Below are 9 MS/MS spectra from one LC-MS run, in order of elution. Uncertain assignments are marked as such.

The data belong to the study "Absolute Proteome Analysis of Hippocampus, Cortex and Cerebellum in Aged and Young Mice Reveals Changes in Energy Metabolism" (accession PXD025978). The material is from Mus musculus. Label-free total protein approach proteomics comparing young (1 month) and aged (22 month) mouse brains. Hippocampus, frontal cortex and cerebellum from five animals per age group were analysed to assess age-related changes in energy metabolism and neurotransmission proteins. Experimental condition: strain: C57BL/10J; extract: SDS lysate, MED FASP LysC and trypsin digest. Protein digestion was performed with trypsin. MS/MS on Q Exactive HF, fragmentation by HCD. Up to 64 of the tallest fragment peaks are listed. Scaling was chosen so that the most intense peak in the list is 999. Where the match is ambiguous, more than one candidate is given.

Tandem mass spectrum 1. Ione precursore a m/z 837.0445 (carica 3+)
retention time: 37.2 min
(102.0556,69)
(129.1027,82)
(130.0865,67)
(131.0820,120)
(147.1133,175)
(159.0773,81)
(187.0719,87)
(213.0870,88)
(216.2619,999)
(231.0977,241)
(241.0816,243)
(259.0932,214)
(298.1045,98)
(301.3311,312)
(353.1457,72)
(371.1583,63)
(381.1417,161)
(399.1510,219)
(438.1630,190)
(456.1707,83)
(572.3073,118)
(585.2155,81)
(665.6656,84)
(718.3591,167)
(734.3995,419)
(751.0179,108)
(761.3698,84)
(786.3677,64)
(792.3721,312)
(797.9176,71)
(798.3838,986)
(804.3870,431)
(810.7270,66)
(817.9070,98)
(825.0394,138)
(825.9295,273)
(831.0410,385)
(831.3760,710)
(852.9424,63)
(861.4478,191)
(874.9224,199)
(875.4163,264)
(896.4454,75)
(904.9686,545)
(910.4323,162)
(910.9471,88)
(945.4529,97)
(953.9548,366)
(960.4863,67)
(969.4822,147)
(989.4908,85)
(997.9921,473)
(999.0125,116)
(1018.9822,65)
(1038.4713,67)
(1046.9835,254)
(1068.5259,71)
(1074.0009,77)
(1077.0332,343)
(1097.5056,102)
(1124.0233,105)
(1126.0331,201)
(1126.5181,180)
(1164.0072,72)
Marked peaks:
- y1 +K, 147.1133
- y10++, 572.3073
- y13++ +PAR, 734.3995
- y14++ +S[+79.9663], 817.9070
- y16++ +GG, 874.9224
- y17++ +A, 910.4323
- y18++ +S, 953.9548
- y20++ +GE, 1046.9835
- y21++ +T, 1097.5056
- y22++ +G, 1126.0331
- y22+++, 751.0179
- b2 +EE, 259.0932
- y1-H2O, 129.1027
- y1-NH3, 130.0865
- y16-H3PO4++, 825.9295
- y17-H3PO4++, 861.4478
- y18-H3PO4++, 904.9686
- y18-NH3++, 945.4529
- y19-H3PO4++, 969.4822
- y20-H3PO4++, 997.9921
- y20-NH3++, 1038.4713
- y22-H3PO4++, 1077.0332
- b2-H2O, 241.0816
- b3-H2O, 298.1045
- b4-H2O, 399.1510
- b5-H2O, 456.1707
- b6-H2O, 585.2155
- a1, 102.0556
- a2, 231.0977
- p-H3PO4+++, 804.3870
- p-H2O+++, 831.0410
- p-NH3+++, 831.3760
- int GT-CO, 131.0820
- int GT, 159.0773
- int EG, 187.0719
- y16++ isotope, 875.4163
Top hit: EEGTGESAGGS[+79.9663]PARSLTRSSTYTK
Confidence: 90%

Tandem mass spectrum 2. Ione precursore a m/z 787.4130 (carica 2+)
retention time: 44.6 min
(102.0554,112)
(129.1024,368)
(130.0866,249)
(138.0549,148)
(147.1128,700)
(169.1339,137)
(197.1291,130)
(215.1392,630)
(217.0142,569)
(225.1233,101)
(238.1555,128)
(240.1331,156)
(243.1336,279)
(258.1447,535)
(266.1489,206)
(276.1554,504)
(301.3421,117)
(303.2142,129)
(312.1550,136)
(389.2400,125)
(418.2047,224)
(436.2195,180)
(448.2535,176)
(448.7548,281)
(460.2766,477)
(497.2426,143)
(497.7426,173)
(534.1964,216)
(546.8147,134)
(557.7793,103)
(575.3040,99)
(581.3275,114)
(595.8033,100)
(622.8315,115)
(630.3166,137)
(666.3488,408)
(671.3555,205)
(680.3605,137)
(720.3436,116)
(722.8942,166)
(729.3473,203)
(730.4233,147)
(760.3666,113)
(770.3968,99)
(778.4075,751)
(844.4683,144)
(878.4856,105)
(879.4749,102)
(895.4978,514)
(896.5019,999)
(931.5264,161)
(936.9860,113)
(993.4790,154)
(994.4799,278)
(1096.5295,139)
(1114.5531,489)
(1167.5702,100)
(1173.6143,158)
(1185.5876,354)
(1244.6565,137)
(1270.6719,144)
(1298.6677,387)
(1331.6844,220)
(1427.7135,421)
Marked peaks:
- y1 +K, 147.1128
- y2 +E, 276.1554
- y3 +L, 389.2400
- y4 +A, 460.2766
- y5 +D, 575.3040
- y8 +SRI, 931.5264
- y10 +NQ, 1173.6143
- y11 +A, 1244.6565
- y11++, 622.8315
- y12 +S, 1331.6844
- y12++, 666.3488
- y13++ +L, 722.8942
- b2 +EL, 243.1336
- b10, 1114.5531
- b10++, 557.7793
- b11 +A, 1185.5876
- b12 +L, 1298.6677
- b13 +E, 1427.7135
- y1-H2O, 129.1024
- y1-NH3, 130.0866
- y2-H2O, 258.1447
- y6-NH3, 671.3555
- b2-H2O, 225.1233
- b3-H2O, 312.1550
- b10-H2O, 1096.5295
- b11-H2O, 1167.5702
- a1, 102.0554
- a2, 215.1392
- a12, 1270.6719
- p-H2O++, 778.4075
Top hit: ELSANQSRIDALEK
Confidence: 99%

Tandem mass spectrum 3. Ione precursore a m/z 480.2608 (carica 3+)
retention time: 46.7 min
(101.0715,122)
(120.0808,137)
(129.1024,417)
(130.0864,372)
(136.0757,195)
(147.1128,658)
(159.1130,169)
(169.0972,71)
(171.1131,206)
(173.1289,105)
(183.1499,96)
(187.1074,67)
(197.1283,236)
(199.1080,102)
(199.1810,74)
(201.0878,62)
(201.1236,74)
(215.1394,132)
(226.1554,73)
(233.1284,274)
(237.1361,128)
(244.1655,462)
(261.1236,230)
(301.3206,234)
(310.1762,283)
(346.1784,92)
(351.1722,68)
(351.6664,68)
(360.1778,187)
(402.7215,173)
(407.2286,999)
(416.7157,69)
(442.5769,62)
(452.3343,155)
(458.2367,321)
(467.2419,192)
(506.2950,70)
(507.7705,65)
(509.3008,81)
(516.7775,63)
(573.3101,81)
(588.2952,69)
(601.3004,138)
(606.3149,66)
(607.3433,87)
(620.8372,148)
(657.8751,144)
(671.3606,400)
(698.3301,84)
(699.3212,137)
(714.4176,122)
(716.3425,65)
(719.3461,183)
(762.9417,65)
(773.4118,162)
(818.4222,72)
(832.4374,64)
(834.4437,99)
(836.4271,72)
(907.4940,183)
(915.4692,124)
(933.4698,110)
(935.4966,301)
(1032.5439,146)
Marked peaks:
- y1 +K, 147.1128
- y2 +Y, 310.1762
- y3 +P, 407.2286
- y4 +V, 506.2950
- y5 +T, 607.3433
- y10++, 620.8372
- y11++ +T, 671.3606
- b2 +PT, 199.1080
- b6, 719.3461
- b6++, 360.1778
- b7 +I, 832.4374
- b7++, 416.7157
- b8 +T, 933.4698
- b8++, 467.2419
- b9 +V, 1032.5439
- b9++, 516.7775
- y1-H2O, 129.1024
- y1-NH3, 130.0864
- b6-H2O++, 351.1722
- b6-NH3++, 351.6664
- b8-H2O, 915.4692
- b8-H2O++, 458.2367
- b9-H2O++, 507.7705
- a2, 171.1131
- int SI-CO, 173.1289
- int VP, 197.1283
- int SI, 201.1236
- int IT, 215.1394
- int PY-CO, 233.1284
- int PY, 261.1236
- Y immonium, 136.0757
Top hit: PTYRNSITVPYK
Confidence: 99%

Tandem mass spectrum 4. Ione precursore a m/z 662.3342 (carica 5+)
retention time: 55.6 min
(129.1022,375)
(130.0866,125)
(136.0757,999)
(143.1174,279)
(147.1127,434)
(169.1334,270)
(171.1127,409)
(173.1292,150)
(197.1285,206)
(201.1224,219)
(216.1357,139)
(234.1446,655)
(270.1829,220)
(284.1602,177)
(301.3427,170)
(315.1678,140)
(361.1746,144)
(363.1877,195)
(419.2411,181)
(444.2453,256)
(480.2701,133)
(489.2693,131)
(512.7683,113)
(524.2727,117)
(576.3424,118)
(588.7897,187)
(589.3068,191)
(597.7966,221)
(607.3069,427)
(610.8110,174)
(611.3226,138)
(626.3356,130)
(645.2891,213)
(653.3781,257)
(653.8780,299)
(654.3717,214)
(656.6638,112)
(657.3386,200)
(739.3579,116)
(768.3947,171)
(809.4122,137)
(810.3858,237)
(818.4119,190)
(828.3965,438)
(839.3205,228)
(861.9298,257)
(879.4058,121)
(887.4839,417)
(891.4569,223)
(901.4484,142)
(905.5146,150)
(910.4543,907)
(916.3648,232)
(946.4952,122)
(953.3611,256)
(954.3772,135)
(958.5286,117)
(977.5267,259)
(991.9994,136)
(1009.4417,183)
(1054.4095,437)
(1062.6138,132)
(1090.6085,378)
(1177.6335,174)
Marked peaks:
- y1 +K, 147.1127
- y5, 626.3356
- y7 +HQ, 891.4569
- y10++ +LTN[+0.9840], 610.8110
- y14++, 818.4119
- y15++ +S, 861.9298
- y16++ +P, 910.4543
- y16+++, 607.3069
- y17++ +Y, 991.9994
- b7, 828.3965
- b9++ +PV, 512.7683
- y1-H2O, 129.1022
- y1-NH3, 130.0866
- y14-H2O++, 809.4122
- y16-H2O++, 901.4484
- b6-H2O, 739.3579
- b7-H2O, 810.3858
- b11-H2O++, 597.7966
- int PVS, 284.1602
- int SNL, 315.1678
- Y immonium, 136.0757
Top hit: EQRQQSAPVSTLYPSTSNLLTN[+0.9840]HQHEGRK
Confidence: 80%

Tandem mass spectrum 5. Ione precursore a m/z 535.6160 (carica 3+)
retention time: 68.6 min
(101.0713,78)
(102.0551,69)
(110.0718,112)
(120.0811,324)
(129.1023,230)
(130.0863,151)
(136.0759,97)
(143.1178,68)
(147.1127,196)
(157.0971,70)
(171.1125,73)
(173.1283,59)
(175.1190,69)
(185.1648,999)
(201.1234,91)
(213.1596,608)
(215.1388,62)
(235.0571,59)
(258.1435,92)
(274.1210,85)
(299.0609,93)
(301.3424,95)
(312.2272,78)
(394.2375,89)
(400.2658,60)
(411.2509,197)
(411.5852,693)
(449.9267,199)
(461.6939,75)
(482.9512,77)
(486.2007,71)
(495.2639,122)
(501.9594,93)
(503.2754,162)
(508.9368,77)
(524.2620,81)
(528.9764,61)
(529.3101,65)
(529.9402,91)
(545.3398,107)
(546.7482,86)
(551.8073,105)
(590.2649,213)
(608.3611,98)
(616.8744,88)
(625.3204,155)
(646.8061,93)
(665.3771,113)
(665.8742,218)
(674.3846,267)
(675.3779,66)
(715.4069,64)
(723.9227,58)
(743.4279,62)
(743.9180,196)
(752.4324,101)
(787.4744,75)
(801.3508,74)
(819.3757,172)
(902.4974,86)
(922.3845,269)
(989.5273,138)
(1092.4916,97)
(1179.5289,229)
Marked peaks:
- y1 +K, 147.1127
- y3 +PR, 400.2658
- y4 +C, 503.2754
- y7 +SND, 819.3757
- y8 +C, 922.3845
- y8++, 461.6939
- y10 +GL, 1092.4916
- y10++, 546.7482
- y11 +S, 1179.5289
- y11++, 590.2649
- y12++ +L, 646.8061
- b2 +VI, 213.1596
- b3 +V, 312.2272
- y1-H2O, 129.1023
- y1-NH3, 130.0863
- a2, 185.1648
- int LSG, 258.1435
- int GLC, 274.1210
Top hit: VIVLSGLCSNDCPRK as its M+1 isotope
Confidence: 99%

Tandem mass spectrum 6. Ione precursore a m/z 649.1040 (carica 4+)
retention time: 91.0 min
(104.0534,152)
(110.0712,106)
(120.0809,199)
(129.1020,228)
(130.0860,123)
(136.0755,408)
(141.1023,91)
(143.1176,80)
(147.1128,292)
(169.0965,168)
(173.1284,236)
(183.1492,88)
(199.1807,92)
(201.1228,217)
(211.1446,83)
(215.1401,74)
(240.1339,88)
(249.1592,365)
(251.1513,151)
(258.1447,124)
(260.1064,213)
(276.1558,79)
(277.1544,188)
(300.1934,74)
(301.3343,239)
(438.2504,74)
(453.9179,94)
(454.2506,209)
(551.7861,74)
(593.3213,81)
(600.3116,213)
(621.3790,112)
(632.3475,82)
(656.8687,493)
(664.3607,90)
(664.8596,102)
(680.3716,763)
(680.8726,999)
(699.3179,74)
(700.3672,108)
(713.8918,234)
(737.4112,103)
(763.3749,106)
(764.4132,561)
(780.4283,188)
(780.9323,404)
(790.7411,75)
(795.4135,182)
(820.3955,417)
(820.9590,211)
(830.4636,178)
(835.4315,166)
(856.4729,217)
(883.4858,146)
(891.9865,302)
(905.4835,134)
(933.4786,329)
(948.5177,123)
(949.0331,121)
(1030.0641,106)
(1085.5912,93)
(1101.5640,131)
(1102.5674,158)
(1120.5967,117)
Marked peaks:
- y1 +K, 147.1128
- y2 +E, 276.1558
- y13++, 680.3716
- y13+++, 453.9179
- y15++ +SL, 780.4283
- b6, 763.3749
- b7 +G, 820.3955
- b8 +L, 933.4786
- y1-H2O, 129.1020
- y1-NH3, 130.0860
- y2-H2O, 258.1447
- y16-H2O++, 820.9590
- b10-H2O, 1101.5640
- a8, 905.4835
- int PAA, 240.1339
- int LVS, 300.1934
- F immonium, 120.0809
- Y immonium, 136.0755
- y13+++ isotope, 454.2506
- y13++ isotope, 680.8726
- y15++ isotope, 780.9323
- b10-H2O isotope, 1102.5674
Top hit: ERNSYLGLVSLPAASVAGRQFVEK as its M+2 isotope
Confidence: 80%
Could also be: ERNSYLGLVSLPAASVAGRQ[+0.9840]FVEK as its M+1 isotope, 10%
The extra dalton could be deamidation or an isotope peak.

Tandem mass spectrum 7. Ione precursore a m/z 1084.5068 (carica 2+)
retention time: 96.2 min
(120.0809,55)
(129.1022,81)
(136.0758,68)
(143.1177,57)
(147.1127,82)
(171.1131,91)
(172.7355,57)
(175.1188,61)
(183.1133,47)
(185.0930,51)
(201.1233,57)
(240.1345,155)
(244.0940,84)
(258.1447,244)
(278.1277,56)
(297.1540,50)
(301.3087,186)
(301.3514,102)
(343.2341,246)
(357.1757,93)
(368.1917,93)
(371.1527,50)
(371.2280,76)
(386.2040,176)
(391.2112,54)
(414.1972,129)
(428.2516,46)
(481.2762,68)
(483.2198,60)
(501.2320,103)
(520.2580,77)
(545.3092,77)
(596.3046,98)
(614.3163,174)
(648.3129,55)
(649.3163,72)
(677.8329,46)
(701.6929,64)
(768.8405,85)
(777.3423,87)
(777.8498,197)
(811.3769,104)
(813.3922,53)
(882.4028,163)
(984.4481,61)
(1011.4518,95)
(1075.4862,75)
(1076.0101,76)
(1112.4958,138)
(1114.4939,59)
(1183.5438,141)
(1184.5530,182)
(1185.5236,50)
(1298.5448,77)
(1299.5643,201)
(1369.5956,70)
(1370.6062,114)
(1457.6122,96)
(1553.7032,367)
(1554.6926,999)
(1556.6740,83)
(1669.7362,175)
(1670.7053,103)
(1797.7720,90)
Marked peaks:
- y1 +R, 175.1188
- y2 +C, 278.1277
- y3 +L, 391.2112
- y4 +E, 520.2580
- y5 +Q, 648.3129
- y6 +Y, 811.3769
- y7 +A, 882.4028
- y8 +E, 1011.4518
- y9 +T, 1112.4958
- y10 +A, 1183.5438
- y11 +D, 1298.5448
- y12 +A, 1369.5956
- y14 +PS, 1553.7032
- y14++, 777.3423
- b2 +LS, 201.1233
- b3 +G, 258.1447
- b4 +L, 371.2280
- b5 +G, 428.2516
- b7 +AD, 614.3163
- b11, 984.4481
- y14-NH3++, 768.8405
- b2-H2O, 183.1133
- b3-H2O, 240.1345
- b6-H2O, 481.2762
- b7-H2O, 596.3046
- a4, 343.2341
- p-NH3++, 1075.4862
- int GAD, 244.0940
- int LGAD, 357.1757
- int ADPS, 371.1527
- Y immonium, 136.0758
- y5 isotope, 649.3163
- y14++ isotope, 777.8498
- y10 isotope, 1184.5530
- y12 isotope, 1370.6062
Top hit: LSGLGADPSADATEAYQELCR as its M+1 isotope
Confidence: 99%

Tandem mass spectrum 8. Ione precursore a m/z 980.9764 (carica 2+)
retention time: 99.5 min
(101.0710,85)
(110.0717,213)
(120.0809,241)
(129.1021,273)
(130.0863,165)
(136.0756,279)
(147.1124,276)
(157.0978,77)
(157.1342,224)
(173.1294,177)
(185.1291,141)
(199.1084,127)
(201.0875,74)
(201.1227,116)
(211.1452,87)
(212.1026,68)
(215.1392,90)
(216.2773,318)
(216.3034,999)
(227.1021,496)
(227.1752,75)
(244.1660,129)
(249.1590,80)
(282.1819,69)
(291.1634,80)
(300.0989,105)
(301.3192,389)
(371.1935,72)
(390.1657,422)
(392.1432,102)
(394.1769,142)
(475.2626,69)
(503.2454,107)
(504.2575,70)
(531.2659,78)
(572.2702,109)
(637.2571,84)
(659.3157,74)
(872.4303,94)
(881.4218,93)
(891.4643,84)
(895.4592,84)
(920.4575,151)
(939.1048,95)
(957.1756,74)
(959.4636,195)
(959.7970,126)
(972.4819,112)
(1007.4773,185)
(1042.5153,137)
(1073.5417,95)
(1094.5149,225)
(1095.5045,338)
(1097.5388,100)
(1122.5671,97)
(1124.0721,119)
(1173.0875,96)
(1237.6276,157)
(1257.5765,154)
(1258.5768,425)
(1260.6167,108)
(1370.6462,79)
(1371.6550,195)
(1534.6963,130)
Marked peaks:
- y1 +K, 147.1124
- y3 +GS, 291.1634
- y4 +C, 394.1769
- y6 +QD, 637.2571
- y9 +GLL, 920.4575
- y10 +S, 1007.4773
- y11 +S, 1094.5149
- y12 +Y, 1257.5765
- y13 +L, 1370.6462
- b2 +SL, 201.1227
- y1-H2O, 129.1021
- y1-NH3, 130.0863
- b5-H2O, 572.2702
- a2, 173.1294
- int PEY, 390.1657
- int LPEY, 503.2454
- Q immonium, 101.0710
- Y immonium, 136.0756
- y12 isotope, 1258.5768
- y13 isotope, 1371.6550
Top hit: SLPEYLYSSGLLQDCGSK as its M+1 isotope
Confidence: 99%

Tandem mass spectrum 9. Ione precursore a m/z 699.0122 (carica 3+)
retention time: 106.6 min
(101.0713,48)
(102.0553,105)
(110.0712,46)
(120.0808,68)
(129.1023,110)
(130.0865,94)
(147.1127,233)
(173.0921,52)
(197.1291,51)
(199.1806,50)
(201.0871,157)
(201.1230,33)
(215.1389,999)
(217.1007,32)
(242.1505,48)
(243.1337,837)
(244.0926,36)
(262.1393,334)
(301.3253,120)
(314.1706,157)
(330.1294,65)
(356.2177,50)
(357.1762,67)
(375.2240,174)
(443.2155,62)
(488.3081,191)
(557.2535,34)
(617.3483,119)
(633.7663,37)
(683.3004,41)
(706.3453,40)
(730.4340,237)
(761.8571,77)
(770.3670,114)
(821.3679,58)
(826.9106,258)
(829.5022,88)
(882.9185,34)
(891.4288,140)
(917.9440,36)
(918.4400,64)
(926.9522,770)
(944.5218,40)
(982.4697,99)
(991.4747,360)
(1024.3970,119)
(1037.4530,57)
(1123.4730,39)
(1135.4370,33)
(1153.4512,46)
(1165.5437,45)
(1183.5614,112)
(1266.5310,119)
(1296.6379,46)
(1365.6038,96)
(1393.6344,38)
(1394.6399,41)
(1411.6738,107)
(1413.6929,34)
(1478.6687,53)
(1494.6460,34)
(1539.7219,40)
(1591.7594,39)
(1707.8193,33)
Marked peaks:
- y1 +K, 147.1127
- y2 +D, 262.1393
- y3 +L, 375.2240
- y4 +L, 488.3081
- y5 +E, 617.3483
- y6 +L, 730.4340
- y7 +V, 829.5022
- y8 +D, 944.5218
- y12, 1411.6738
- y12++, 706.3453
- y13 +Q, 1539.7219
- y13++, 770.3670
- y14++ +L, 826.9106
- y15++ +E, 891.4288
- y16++ +A, 926.9522
- y17++ +E, 991.4747
- b2 +IE, 243.1337
- b3 +A, 314.1706
- b4 +E, 443.2155
- b7 +LQD[+21.9819], 821.3679
- b9 +IC, 1037.4530
- b11 +ND, 1266.5310
- b12 +V, 1365.6038
- b13 +L, 1478.6687
- y1-H2O, 129.1023
- y1-NH3, 130.0865
- y12-NH3, 1394.6399
- y13-NH3++, 761.8571
- y15-NH3++, 882.9185
- y16-H2O++, 917.9440
- y16-NH3++, 918.4400
- y17-H2O++, 982.4697
- a2, 215.1389
- int EA-CO, 173.0921
- int EA, 201.0871
- int IC, 217.1007
- int LQ, 242.1505
- int EAE, 330.1294
- int LEL, 356.2177
- Q immonium, 101.0713
- E immonium, 102.0553
Top hit: IEAELQDICNDVLELLDK + a sodium ion in place of a proton (+21.982 Da) (site open)
Confidence: 90%